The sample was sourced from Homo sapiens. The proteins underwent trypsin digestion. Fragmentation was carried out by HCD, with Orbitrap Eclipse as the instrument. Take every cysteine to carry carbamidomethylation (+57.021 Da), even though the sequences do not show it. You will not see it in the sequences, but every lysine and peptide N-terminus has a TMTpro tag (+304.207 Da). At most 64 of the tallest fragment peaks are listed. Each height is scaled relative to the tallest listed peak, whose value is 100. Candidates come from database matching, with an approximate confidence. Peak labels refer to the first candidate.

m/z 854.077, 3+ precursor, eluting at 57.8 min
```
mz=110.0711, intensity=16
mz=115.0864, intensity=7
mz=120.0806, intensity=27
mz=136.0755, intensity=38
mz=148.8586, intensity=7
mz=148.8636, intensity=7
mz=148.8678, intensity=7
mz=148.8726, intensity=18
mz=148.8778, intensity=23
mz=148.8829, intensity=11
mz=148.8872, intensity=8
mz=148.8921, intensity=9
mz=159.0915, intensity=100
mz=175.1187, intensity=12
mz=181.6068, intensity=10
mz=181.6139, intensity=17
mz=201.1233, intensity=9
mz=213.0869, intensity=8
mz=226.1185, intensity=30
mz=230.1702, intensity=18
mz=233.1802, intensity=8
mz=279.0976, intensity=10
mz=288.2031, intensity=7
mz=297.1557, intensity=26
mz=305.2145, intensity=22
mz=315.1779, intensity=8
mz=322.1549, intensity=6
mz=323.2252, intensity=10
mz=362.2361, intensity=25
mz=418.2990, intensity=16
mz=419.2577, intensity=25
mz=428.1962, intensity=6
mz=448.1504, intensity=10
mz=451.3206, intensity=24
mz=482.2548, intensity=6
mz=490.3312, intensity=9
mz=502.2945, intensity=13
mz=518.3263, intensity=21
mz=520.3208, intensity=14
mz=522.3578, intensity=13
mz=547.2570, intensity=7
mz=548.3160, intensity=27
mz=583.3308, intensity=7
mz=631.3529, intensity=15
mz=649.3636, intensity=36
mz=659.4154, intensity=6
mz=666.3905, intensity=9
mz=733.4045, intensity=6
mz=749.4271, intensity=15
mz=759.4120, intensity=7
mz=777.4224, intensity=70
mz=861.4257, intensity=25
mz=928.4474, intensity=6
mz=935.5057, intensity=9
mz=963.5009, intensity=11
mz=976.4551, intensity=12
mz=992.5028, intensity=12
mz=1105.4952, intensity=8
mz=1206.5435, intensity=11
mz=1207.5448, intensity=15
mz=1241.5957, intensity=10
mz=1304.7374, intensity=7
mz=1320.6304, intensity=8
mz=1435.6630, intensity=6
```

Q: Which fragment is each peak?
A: 547.26 is y5, 861.43 is y8, 976.46 is y9, 1105.50 is y10, 1206.54 is y11, 362.24 is b1, 548.32 is b2, 649.36 is b3, 777.42 is b4, 963.50 is b5, 1241.60 is b7, 631.35 is b3-H2O, 759.41 is b4-H2O, 520.32 is a2, 749.43 is a4, 935.51 is a5, 226.12 is int. PQ, 279.10 is int. YD, 297.16 is int. PQA, 315.18 is int. GTR, 428.20 is int. PQAM, 136.08 is immonium Y, 159.09 is immonium W, 305.21 is intact tag, 1207.54 is y11 isotope

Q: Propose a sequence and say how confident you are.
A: GWTQWYDLTEDGTRPQAMT
How sure: near certain

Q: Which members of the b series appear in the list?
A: b1, b2, b3, b4, b5 and b7.